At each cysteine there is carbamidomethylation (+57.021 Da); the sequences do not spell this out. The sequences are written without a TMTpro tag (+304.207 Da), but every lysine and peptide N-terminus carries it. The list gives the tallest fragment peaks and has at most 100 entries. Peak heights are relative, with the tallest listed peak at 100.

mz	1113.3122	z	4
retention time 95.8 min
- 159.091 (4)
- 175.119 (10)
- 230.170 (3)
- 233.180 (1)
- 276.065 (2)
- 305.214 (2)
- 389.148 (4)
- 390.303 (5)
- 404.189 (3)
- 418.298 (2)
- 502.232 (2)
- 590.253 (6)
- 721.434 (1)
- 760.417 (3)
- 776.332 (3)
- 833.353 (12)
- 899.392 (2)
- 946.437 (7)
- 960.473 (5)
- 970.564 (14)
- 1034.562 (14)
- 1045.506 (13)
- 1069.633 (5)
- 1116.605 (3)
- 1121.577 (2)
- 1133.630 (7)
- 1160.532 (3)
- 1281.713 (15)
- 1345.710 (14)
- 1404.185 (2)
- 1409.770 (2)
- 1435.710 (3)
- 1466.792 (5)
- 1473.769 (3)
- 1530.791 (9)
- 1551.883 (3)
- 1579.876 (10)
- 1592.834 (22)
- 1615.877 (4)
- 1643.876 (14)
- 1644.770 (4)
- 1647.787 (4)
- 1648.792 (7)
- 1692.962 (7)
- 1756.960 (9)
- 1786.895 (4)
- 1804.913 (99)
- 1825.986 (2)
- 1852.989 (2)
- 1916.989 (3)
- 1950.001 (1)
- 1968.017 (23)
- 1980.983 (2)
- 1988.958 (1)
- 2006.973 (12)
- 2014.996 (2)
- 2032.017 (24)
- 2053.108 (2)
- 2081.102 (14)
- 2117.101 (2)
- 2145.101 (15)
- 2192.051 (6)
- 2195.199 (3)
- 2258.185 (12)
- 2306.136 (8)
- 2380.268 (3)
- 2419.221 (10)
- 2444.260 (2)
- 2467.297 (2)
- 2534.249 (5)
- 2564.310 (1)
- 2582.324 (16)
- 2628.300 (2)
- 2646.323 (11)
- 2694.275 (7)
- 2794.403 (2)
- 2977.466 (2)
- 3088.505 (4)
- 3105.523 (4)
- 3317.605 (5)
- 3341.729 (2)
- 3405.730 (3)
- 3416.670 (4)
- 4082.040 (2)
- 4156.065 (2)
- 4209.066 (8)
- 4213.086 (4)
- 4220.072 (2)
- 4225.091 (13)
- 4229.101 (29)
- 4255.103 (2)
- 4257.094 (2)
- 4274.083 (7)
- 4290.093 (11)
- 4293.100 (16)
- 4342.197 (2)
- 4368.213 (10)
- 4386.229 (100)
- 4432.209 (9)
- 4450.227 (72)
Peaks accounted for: [(175.119, "y1 +R"), (404.189, "y3 +ND"), (590.253, "y5 +GE"), (776.332, "y6 +W"), (833.353, "y7 +G"), (946.437, "y8 +L"), (1045.506, "y9 +V"), (1160.532, "y10 +D"), (1592.834, "y11 +K"), (1804.913, "y13 +PD"), (960.473, "y14^2 +D"), (2006.973, "y15 +S"), (2306.136, "y17 +LW"), (2419.221, "y18 +L"), (2534.249, "y19 +D"), (2694.275, "y20 +C"), (1404.185, "y21^2 +L"), (2977.466, "y23 +GL"), (3105.523, "y24 +Q"), (3317.605, "y26 +PD"), (3416.670, "y27 +V"), (418.298, "b1 +I"), (721.434, "b3 +M(ox)R"), (1034.562, "b6 +PTD"), (1133.630, "b7 +V"), (1345.710, "b9 +PD"), (1473.769, "b10 +Q"), (1530.791, "b11 +G"), (1643.876, "b12 +L"), (1756.960, "b13 +L"), (1916.989, "b14 +C"), (2032.017, "b15 +D"), (2145.101, "b16 +L"), (2258.185, "b17 +L"), (2444.260, "b18 +W"), (2646.323, "b20 +SD"), (3405.730, "b24"), (1786.895, "y13-18"), (1988.958, "y15-18"), (3088.505, "y24-17"), (970.564, "b6-64"), (1069.633, "b7-64"), (1116.605, "b7-17"), (1281.713, "b9-64"), (1409.770, "b10-64"), (1466.792, "b11-64"), (1579.876, "b12-64"), (1692.962, "b13-64"), (1852.989, "b14-64"), (1968.017, "b15-64"), (2014.996, "b15-17"), (2081.102, "b16-64"), (2380.268, "b18-64"), (2467.297, "b19-64"), (2582.324, "b20-64"), (2628.300, "b20-18"), (2794.403, "b22-64"), (3341.729, "b24-64"), (390.303, "a1"), (1615.877, "a12"), (2117.101, "a16"), (4450.227, "parent"), (276.065, "int CD"), (389.148, "int LCD"), (502.232, "int LLCD"), (760.417, "int DPDK"), (159.091, "Imm-W"), (305.214, "tag ion")]
Peptide: IM(ox)RPTDVPDQGLLCDLLWSDPDKDVLGWGENDR (confidence 0.99)
Modified residues: oxidation on M2 | Calculated monoisotopic mass: 4449.2230 Da | Error: -0.7 ppm | Intensity explained: 70% | Backbone bonds with an ion: 25 of 32 | Neutral mass: 4449.220 Da

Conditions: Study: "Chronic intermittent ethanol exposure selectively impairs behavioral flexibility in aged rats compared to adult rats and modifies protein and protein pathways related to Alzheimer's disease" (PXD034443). In terms of species, the sample is from Rattus norvegicus. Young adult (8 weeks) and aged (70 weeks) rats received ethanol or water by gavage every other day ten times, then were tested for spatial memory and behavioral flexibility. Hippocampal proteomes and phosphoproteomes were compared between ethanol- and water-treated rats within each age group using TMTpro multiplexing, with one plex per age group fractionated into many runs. Sample conditions: material: hippocampus; time: aged (70 weeks old at start); tmt mix: ethanol gavage and water gavage rats; fraction: 24. Proteins were digested with trypsin. Data were collected on Q Exactive HF.